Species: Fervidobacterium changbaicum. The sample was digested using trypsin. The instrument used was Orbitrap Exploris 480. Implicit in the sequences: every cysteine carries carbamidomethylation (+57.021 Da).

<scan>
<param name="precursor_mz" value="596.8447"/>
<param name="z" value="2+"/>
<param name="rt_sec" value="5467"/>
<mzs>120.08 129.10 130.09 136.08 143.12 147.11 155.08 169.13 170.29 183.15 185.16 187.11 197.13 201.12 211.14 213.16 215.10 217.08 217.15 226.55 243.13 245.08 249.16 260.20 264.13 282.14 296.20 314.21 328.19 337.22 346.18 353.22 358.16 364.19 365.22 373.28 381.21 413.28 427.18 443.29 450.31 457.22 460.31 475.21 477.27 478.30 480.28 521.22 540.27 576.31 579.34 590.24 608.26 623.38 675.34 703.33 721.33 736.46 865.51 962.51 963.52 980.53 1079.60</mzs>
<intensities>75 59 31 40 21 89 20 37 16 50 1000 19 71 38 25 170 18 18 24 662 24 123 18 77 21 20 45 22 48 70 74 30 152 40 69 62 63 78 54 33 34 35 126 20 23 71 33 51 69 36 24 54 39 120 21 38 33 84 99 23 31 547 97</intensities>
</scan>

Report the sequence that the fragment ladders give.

Charge 2+ and m/z 596.8447 put the neutral mass of the precursor at 1191.675 Da.

With water plus a proton (19.018) as the starting point, the y ladder from the C-terminus reads:
y1 147.11: +128.09 = K
y2 260.20: +113.09 = L/I
y3 373.28: +113.08 = L/I
y4 460.31: +87.03 = S
y5 623.38: +163.07 = Y
y6 736.46: +113.08 = L/I
y7 865.51: +129.05 = E
y8 980.53: +115.02 = D
y9 1079.60: +99.07 = V
From the final y ion to the whole peptide (MH+): 113.08 = L/I

Beginning at a proton (1.007), read the b ions from the N-terminus:
b2 213.16: +212.15 = possibly L/I + V
b3 328.19: +115.03 = D
b4 457.22: +129.03 = E

The sequence assigned to this spectrum is LVDELYSLLK, and its computed mass is 1191.675 Da. Telling L from I takes more than these masses.

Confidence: very strong
Peak identities: [(129.10, "y1-H2O"), (130.09, "y1-NH3"), (136.08, "Imm-Y"), (147.11, "y1"), (185.16, "a2"), (187.11, "internal VD-CO"), (201.12, "internal SL"), (213.16, "b2"), (215.10, "internal VD"), (217.08, "internal DE-CO"), (243.13, "internal EL"), (245.08, "internal DE"), (260.20, "y2"), (296.20, "internal SLL-H2O"), (314.21, "internal SLL"), (328.19, "b3"), (346.18, "internal LYS-H2O"), (358.16, "internal DEL"), (364.19, "internal LYS"), (373.28, "y3"), (443.29, "y4-NH3"), (457.22, "b4"), (460.31, "y4"), (477.27, "internal LYSL"), (521.22, "internal DELY"), (623.38, "y5"), (736.46, "y6"), (865.51, "y7"), (962.51, "y8-H2O"), (980.53, "y8"), (1079.60, "y9")]